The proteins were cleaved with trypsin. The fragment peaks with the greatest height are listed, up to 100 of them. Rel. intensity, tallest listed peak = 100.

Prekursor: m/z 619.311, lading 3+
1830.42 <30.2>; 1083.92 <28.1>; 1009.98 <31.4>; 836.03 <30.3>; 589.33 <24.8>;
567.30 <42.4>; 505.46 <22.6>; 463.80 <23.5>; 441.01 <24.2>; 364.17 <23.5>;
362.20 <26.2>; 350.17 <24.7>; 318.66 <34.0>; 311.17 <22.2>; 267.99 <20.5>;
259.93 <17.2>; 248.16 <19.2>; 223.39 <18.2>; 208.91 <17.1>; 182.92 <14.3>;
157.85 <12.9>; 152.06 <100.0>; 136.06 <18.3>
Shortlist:
1) RSHSVC[Carbamidomethyl]AQGGINGAVNTK (confidence 90%)
PTMs: carbamidomethylation on C6; Molecular formula: C74H126N28O26S; Backbone bonds with an ion: 5 of 17; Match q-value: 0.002; Precursor neutral mass: 1854.911 Da
Peak annotations: 248.16 (y2), 362.20 (y3), 364.17 (b6++), 567.30 (b5), 589.33 (y6)